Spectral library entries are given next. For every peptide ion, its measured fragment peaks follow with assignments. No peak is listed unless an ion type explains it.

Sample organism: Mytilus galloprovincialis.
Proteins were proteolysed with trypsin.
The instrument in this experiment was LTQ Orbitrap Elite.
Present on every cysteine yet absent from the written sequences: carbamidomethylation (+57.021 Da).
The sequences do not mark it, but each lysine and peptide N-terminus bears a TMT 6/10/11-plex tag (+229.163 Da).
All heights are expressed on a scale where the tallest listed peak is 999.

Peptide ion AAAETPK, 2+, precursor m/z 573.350
230.170	986	cleaved tag
272.124	35	AAE internal
273.213	218	a1+
301.208	364	b1+
344.250	94	a2+
372.245	278	b2+
376.276	168	y1+
415.287	71	a3+
443.282	307	b3+
473.329	999	y2+
645.376	161	a5+
655.362	104	b5-H2O+
673.371	684	b5+
685.406	32	y4-H2O+
703.417	94	y4+
774.459	255	y5+
845.493	272	y6+
1145.701	99	parent+
Chance of being right: 0.95